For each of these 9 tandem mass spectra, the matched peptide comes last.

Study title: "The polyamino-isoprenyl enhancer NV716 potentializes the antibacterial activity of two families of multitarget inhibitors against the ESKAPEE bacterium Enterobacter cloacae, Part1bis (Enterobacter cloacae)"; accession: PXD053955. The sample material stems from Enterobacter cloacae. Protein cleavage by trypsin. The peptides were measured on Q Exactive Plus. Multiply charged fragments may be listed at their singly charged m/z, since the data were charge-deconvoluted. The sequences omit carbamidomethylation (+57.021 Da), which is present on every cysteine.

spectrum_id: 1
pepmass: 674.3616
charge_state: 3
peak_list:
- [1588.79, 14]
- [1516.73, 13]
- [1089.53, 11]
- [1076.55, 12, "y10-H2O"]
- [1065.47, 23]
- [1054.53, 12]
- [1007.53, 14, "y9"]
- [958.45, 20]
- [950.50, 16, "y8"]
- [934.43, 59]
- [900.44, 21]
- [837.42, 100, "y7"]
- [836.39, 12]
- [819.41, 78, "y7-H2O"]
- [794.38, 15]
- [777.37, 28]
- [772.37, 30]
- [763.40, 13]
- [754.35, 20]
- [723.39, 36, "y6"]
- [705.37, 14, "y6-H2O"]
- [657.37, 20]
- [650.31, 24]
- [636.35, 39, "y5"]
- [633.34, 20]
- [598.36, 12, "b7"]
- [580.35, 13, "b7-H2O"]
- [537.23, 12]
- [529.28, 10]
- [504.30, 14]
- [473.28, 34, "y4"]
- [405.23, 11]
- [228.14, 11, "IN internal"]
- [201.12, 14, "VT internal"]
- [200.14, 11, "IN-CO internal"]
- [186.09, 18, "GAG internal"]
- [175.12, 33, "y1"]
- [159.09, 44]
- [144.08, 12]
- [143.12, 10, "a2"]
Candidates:
  LGAGVTVISESGINSYAQVR | fairly high, 90%
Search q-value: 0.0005

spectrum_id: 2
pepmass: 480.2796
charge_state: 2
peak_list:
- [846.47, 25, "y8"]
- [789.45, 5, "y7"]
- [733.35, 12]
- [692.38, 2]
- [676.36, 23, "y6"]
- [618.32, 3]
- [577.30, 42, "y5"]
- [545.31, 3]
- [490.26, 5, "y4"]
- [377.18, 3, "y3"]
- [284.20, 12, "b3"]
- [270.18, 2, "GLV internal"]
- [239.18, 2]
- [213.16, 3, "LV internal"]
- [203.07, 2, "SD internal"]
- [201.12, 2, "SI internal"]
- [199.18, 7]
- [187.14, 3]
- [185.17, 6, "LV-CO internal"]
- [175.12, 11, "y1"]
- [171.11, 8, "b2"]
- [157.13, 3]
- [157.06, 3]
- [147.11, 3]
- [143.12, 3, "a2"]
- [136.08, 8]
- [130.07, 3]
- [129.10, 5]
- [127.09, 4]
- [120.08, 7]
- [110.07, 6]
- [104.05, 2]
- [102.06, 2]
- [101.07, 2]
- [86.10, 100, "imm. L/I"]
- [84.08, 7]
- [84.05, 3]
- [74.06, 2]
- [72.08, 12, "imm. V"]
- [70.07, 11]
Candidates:
  IGLVSISDR | high, 99%
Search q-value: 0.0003

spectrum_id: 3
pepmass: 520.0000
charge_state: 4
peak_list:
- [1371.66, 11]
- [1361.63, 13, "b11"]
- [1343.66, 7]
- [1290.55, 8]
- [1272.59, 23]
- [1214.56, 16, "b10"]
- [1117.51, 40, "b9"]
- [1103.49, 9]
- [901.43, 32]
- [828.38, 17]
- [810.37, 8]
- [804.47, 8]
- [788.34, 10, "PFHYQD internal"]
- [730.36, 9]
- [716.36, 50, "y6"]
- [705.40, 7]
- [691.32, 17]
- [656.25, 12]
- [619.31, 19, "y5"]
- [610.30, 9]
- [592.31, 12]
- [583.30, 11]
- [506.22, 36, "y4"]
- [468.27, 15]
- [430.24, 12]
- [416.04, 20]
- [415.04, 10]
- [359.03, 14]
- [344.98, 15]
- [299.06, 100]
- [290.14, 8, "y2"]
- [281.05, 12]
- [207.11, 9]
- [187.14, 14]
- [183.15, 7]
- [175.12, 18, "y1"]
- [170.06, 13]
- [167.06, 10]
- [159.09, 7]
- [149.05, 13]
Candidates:
  SNKPFHYQDPFPLSEDR | fairly high, 90%
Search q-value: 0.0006; Protein's organism: Enterobacter cloacae

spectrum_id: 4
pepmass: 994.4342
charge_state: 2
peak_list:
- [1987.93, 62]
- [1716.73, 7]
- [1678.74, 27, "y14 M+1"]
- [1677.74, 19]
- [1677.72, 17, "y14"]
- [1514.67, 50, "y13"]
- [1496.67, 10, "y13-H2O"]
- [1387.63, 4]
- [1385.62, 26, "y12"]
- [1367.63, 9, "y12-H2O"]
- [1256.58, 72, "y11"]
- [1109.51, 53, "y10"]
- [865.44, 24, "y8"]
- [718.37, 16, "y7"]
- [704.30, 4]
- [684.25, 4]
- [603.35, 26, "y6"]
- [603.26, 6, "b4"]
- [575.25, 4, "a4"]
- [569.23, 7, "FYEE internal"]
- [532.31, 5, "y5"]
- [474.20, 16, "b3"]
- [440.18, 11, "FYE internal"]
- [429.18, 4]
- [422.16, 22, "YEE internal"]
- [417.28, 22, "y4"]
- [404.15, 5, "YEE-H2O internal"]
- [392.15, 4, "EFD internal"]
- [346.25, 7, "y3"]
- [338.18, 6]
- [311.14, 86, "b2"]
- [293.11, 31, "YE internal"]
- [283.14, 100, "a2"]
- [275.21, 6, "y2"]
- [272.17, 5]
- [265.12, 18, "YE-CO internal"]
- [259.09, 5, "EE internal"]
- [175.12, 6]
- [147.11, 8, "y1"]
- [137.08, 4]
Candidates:
  YFYEEFDEFDADAAKK | high, 99%
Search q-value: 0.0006

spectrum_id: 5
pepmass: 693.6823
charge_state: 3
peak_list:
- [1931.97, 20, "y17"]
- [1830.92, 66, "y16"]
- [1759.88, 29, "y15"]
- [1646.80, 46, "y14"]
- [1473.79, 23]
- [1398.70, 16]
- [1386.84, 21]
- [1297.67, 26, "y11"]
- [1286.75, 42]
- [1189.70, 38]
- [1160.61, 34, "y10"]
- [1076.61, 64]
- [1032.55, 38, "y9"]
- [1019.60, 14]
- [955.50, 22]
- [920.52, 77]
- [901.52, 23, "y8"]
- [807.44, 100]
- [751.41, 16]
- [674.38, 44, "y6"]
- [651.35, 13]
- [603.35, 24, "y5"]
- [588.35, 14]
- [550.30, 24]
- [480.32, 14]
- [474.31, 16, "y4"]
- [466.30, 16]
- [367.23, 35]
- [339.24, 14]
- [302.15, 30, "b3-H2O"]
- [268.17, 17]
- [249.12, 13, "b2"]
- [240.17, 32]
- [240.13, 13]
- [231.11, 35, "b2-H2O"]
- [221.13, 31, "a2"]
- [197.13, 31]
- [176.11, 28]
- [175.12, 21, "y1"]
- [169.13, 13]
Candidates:
  FTALFDSHQMNIAELVSR | high, 99%
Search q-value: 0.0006

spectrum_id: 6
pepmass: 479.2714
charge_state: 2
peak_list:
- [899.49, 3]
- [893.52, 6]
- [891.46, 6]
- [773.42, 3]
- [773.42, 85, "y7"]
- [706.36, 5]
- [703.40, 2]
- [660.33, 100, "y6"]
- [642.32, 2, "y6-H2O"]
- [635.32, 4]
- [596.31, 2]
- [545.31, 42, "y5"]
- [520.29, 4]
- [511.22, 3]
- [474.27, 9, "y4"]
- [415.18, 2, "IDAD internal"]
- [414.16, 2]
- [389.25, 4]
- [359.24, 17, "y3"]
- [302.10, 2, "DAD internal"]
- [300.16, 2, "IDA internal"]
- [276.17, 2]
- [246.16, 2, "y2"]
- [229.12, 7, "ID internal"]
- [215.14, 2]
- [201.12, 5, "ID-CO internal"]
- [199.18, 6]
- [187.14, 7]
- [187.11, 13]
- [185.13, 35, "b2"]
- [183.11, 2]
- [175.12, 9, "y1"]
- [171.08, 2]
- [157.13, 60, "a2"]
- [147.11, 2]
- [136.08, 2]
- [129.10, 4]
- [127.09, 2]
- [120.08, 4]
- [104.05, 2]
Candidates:
  ALIDADLAR | high, 99%
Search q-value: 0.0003; Protein's organism: Enterobacter cloacae

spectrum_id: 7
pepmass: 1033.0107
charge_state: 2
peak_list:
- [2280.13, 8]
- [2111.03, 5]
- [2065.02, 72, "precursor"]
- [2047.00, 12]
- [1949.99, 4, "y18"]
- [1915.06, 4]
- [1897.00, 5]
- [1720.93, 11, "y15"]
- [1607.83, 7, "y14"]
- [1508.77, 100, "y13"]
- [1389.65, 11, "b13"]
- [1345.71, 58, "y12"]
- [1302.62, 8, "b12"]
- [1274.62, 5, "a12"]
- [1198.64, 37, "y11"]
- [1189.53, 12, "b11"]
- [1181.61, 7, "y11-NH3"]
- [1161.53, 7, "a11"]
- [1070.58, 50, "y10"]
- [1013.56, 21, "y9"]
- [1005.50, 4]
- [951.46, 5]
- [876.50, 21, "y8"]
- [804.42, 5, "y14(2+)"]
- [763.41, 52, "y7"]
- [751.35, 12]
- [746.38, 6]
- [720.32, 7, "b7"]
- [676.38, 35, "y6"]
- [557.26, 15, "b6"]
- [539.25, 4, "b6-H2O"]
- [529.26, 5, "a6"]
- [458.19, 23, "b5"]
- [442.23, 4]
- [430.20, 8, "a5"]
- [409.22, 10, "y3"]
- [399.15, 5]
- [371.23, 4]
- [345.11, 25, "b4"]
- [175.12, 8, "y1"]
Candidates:
  DGGDLVYFQGHISPGIYAR | high, 99%
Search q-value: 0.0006

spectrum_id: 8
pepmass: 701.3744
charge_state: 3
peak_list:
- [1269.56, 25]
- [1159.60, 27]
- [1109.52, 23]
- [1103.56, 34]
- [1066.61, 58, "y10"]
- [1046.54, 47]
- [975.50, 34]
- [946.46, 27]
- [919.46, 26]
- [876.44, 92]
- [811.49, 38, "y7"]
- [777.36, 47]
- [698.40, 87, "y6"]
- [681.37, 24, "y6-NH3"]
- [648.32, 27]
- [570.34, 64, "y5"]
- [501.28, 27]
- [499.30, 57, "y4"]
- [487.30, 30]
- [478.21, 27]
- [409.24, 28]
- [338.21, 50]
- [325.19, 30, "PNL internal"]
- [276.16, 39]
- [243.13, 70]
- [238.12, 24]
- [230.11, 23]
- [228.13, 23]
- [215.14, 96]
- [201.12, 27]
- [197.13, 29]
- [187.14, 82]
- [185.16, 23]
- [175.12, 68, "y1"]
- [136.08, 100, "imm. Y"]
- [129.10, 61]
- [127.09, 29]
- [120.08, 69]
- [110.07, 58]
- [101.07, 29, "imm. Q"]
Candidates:
  YSYQPNLVAPSAIQAPINR | fairly high, 90%
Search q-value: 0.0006

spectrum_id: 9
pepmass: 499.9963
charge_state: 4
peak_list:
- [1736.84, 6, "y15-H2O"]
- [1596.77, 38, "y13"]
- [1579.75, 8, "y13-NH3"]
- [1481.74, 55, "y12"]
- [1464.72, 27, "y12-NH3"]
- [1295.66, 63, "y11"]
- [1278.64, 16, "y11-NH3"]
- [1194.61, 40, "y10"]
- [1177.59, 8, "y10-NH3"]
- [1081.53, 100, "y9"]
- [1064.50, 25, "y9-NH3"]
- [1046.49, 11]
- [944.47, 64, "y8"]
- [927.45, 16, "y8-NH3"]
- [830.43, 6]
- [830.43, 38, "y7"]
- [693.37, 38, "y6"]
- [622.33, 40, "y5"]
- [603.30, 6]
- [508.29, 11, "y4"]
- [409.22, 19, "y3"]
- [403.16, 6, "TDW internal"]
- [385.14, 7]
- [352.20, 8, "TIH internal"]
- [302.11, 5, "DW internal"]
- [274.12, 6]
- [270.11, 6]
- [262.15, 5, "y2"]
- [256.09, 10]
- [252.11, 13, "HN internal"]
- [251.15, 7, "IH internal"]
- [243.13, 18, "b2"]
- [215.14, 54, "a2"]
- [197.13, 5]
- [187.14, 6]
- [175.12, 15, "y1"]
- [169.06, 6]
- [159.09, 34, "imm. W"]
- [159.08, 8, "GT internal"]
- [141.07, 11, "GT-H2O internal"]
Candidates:
  LEGTDWTIHNHANVFSR | high, 99%
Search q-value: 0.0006; Protein's organism: Enterobacter cloacae